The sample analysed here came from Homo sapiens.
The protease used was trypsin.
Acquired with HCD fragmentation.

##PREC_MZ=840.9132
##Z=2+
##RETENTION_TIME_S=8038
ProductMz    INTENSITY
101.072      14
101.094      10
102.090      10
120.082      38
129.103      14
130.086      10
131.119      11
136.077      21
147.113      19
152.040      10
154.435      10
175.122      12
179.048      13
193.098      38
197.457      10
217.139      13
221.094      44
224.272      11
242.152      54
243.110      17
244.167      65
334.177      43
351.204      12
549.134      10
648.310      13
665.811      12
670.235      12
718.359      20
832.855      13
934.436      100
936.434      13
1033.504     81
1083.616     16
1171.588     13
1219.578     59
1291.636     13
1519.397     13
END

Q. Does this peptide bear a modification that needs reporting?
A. Yes. Present: carbamidomethylation on C11.

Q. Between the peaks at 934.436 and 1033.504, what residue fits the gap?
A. The spacing of 99.068 matches valine (V), whose residue mass is 99.068.

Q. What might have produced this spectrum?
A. {"GYLQWVSEGGC(cam)SLPK": 0.99}

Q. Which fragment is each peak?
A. immonium Q (101.072) | y1-H2O (129.103) | y1-NH3 (130.086) | immonium Y (136.077) | y1 (147.113) | a2 (193.098) | b2 (221.094) | int(LQ) (242.152) | y2 (244.167) | b3 (334.177) | b5 (648.310) | y12-NH3^2 (665.811) | y7 (718.359) | y9 (934.436) | y10 (1033.504) | y11 (1219.578)

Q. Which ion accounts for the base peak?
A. mz=934.436; ion=y9; description=the last 9 residues (SEGGCSLPK), charge 1+

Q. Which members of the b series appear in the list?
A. b2, b3 and b5.

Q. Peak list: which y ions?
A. y1, y2, y7, y9, y10 and y11.